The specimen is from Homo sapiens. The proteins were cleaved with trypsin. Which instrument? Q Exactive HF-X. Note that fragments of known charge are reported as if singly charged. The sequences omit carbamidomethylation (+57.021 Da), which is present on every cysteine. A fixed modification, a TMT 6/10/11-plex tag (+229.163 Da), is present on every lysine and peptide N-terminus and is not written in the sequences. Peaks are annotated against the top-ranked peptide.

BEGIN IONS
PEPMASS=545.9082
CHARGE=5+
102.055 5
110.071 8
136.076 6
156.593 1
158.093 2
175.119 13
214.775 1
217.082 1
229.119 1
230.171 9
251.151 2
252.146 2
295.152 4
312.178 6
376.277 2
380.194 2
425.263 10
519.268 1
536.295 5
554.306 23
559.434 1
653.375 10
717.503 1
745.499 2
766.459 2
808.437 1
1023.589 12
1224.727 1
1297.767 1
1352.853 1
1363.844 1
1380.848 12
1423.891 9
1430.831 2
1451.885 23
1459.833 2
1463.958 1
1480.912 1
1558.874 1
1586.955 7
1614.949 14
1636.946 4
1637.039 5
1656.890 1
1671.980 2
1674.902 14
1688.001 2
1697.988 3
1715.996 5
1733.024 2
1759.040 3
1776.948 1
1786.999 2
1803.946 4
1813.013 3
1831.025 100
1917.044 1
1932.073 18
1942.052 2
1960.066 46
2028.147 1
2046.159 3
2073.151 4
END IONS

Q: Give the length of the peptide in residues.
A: It has 17 residues.

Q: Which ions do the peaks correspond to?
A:
  1831.025 b10
  1960.066 b11
  1451.885 b7
  554.306 y4
  1932.073 a11
  1614.949 b8
  175.119 y1
  1380.848 b6
  1023.589 b5
  425.263 y3
  653.375 y5
  230.171 cleaved tag
  1423.891 a7
  110.071 imm. H
  1586.955 a8
  136.076 imm. Y
  312.178 y2
  102.055 imm. E
  1715.996 b9
  536.295 y4-H2O
  2073.151 b12
  295.152 y2-NH3
  1813.013 b10-H2O
  1697.988 b9-H2O
  1942.052 b11-H2O
  1688.001 a9
  766.459 y6
  158.093 y1-NH3
  251.151 LH internal
  745.499 b3
  380.194 ELH internal
  1352.853 a6
  217.082 TD internal
  156.593 y2++
  229.119 VE internal
  717.503 a3
  559.434 a1

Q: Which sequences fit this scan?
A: KGTYDKAYTDELVELHR (99%)

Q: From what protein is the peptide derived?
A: Protein ENL (MLLT1, Q03111), residues 488 to 504.